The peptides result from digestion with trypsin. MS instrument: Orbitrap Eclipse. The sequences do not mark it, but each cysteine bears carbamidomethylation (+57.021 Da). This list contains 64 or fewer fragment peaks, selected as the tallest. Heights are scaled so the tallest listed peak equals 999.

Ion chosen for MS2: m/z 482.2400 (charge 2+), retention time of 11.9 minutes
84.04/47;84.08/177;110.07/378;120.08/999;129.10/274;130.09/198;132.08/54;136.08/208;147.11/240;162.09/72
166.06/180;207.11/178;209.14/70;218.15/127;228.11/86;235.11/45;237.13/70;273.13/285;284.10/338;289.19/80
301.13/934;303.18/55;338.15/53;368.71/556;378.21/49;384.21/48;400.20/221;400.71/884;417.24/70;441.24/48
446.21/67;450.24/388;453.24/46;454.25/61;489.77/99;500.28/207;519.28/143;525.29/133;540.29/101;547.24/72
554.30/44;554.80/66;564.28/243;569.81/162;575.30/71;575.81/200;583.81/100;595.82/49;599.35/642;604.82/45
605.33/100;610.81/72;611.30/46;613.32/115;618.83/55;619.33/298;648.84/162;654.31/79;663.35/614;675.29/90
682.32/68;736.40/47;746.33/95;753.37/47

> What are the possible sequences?
1) YHVM[Oxidation]QAAK (prob. 99%)

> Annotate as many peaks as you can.
301.13 b2; 400.71 y7(2+); 599.35 y6-CH4SO; 663.35 y6; 368.71 y7-CH4SO(2+); 450.24 precursor-CH4SO(2+); 110.07 H immonium; 273.13 a2; 129.10 y1-H2O; 564.28 y5; 147.11 y1; 400.20 b3; 136.08 Y immonium; 500.28 y5-CH4SO; 130.09 y1-NH3; 84.08 K-NH3 immonium; 218.15 y2; 746.33 b6; 675.29 b5; 289.19 y3; 547.24 b4; 237.13 int HV; 209.14 int HV-CO; 417.24 y4; 446.21 int VM[Oxidation]QA; 338.15 b5(2+); 84.04 Q-NH3 immonium; 753.37 b7-CH4SO